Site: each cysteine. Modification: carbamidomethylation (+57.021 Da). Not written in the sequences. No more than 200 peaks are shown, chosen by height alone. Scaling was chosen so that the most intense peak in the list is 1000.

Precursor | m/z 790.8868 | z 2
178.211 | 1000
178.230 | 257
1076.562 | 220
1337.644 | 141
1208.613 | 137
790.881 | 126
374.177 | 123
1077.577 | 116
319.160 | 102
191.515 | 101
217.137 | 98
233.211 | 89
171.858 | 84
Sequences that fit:
  LMEMSK[+114.0429]DSLLGDK (very likely)
Modifications: a diglycine remnant of ubiquitin on K6 | Molecular formula: C65H113N17O24S2 | Theoretical neutral mass: 1579.7586 Da | Share of listed intensity explained: 26% | Backbone bonds with an ion: 3 of 12 | Taxon: Homo sapiens | Order not shown by the fragments: L1-E3, S5-L10, G11-K13
Fragment assignments:
217.14,a2
319.16,y3
374.18,b3
790.88,p^2
1076.56,y9

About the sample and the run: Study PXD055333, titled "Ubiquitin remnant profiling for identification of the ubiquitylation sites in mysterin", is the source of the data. Source species: Homo sapiens. Peptides were generated by digestion with trypsin. Tandem mass spectra were obtained on Orbitrap Fusion Lumos by means of HCD fragmentation.